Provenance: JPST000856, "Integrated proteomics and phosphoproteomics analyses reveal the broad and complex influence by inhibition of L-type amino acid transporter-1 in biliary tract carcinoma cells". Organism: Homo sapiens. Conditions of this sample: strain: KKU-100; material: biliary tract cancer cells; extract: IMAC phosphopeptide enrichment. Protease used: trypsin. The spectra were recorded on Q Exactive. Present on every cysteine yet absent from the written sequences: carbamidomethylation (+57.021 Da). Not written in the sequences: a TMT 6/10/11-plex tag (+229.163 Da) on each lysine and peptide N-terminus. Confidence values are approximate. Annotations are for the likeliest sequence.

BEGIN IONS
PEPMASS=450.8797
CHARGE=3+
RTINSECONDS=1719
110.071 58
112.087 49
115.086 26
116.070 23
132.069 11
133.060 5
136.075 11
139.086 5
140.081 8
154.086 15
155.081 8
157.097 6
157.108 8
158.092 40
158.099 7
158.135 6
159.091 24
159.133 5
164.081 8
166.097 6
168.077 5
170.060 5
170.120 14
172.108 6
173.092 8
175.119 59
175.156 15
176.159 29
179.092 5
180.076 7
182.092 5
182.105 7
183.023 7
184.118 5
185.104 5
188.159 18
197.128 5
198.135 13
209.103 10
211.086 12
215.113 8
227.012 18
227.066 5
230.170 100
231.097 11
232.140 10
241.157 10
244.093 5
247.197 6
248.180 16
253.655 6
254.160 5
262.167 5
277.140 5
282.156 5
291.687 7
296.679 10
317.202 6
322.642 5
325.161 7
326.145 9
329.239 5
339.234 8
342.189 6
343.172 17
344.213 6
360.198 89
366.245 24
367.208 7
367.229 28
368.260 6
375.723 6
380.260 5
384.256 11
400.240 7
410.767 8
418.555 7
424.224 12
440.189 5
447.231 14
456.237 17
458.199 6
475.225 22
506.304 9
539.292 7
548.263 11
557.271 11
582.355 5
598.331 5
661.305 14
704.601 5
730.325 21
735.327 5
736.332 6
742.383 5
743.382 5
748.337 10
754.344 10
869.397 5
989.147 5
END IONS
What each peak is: 110.07 Imm-H | 112.09 Imm-R-NH3 | 157.11 y1-H2O | 158.09 y1-NH3 | 159.09 Imm-W | 175.12 y1 | 184.12 b1 2+ | 215.11 y2-NH3 | 230.17 intact tag | 232.14 y2 | 253.66 b2-NH3 2+ | 262.17 b2 2+ | 296.68 b3-H3PO4 2+ | 322.64 y5-NH3 2+ | 339.23 a1 | 342.19 y3-H2O | 343.17 y3-NH3 | 360.20 y3 | 367.23 b1 | 447.23 b5-H3PO4 2+ | 458.20 y4-NH3 | 475.23 y4 | 506.30 b2-NH3 | 661.31 y5 | 730.33 y6-H3PO4
Peptide: HRS[Phospho]WDQGR (0.99)
Elemental formula: C51[13C]4H85N19[15N]O18P; Error: -1.5 ppm; Neutral mass: 1349.617 Da; Order taken from the database: none